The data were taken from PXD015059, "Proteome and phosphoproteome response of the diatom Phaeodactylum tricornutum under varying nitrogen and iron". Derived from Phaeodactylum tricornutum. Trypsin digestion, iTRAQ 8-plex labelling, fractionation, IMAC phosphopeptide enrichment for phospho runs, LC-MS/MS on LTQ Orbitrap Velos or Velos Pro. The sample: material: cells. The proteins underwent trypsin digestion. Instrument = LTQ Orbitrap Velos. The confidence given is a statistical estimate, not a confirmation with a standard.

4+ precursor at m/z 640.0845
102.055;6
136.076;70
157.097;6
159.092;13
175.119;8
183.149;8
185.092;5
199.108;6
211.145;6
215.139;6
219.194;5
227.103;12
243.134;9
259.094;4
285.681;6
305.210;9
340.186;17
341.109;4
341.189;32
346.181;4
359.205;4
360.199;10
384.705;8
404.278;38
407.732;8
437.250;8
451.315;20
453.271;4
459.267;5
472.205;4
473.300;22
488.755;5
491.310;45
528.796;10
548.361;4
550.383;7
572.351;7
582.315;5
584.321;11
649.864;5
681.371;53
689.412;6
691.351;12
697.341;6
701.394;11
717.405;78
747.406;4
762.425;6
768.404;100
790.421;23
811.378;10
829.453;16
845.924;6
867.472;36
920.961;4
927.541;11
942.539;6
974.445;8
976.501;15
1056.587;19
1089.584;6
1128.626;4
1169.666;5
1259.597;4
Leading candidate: [iTRAQ8plex]-VSPEPLELEDNYVSPFYVR
Estimated confidence: high
Modifications: an iTRAQ 8-plex tag on the N-terminus
Monoisotopic mass: 2556.3055 Da
Share of listed intensity explained: 73%
Cleavages seen: 13 of 18
Species: Phaeodactylum tricornutum
Peak assignments:
ion	m/z
y1+ +R	175.12
y3+ +YV	437.25
y4+ +F	584.32
y5+ +P	681.37
y5++	341.19
y6+ +S	768.40
y6++	384.71
y7+ +V	867.47
y10+ +DNY	1259.60
y15++	920.96
b1+ +[iTRAQ8plex]-V	404.28
b2+ +S	491.31
b4+ +PE	717.41
b6+ +PL	927.54
b7+ +E	1056.59
b8+ +L	1169.67
b2-H2O+	473.30
a4+	689.41
int. SP-CO	157.10
int. PL-CO	183.15
int. SP	185.09
int. PE-CO	199.11
int. PL	211.15
int. LE-CO	215.14
int. PE	227.10
int. LE	243.13
int. EPL	340.19
int. PLEL	453.27
int. LEDN	472.21
int. PLELE	582.32
int. PLELED	697.34
E immonium	102.06
Y immonium	136.08
whole tag	305.21